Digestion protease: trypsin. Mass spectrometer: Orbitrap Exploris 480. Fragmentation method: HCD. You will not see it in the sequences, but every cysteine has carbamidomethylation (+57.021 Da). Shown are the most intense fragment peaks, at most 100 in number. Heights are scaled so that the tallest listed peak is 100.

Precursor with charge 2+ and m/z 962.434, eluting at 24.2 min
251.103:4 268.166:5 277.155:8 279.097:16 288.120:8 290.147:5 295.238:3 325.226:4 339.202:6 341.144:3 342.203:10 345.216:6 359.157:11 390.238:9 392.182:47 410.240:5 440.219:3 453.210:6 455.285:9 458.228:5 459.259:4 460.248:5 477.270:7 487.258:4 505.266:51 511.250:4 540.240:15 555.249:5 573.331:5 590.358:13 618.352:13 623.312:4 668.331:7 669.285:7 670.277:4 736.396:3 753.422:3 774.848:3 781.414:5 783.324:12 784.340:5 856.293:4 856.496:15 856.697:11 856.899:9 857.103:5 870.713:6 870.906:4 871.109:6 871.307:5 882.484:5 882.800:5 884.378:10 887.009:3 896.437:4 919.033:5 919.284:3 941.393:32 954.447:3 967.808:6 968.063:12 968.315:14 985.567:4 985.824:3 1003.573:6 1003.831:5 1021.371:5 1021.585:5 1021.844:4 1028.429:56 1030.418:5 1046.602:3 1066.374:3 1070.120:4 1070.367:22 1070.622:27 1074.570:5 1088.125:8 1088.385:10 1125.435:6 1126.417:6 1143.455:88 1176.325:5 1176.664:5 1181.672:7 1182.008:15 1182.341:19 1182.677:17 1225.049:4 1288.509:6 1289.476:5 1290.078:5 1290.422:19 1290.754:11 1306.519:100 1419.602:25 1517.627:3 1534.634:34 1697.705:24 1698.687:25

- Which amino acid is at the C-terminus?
  Arginine (R)

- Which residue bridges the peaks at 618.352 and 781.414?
  The gap comes to 163.062. The residue that fits is tyrosine (Y), residue mass 163.063.

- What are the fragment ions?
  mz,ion
251.103,int. SY
277.155,int. LY
279.097,int. YD
290.147,y2
390.238,b3
392.182,int. LYD
453.210,y3
477.270,a4
487.258,b4-H2O
505.266,b4
540.240,y4
555.249,int. YDLY
590.358,a5
618.352,b5
669.285,y5
753.422,a6
781.414,b6
783.324,y6
884.378,y7
896.437,b7
941.393,y8
1028.429,y9
1125.435,y10-H2O
1126.417,y10-NH3
1143.455,y10
1288.509,y11-H2O
1289.476,y11-NH3
1306.519,y11
1419.602,y12
1534.634,y13
1697.705,y14

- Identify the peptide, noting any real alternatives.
  LLYDLYDSGTNESYDR - firm, 99%

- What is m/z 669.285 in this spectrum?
  What appears at m/z 669.285 is y5, namely the last 5 residues (ESYDR), charge 1+.

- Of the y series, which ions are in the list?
  y2, y3, y4, y5, y6, y7, y8, y9, y10, y11, y12, y13 and y14.

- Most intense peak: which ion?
  The peak at m/z 1306.519 belongs to y11, i.e. the last 11 residues (YDSGTNESYDR), charge 1+.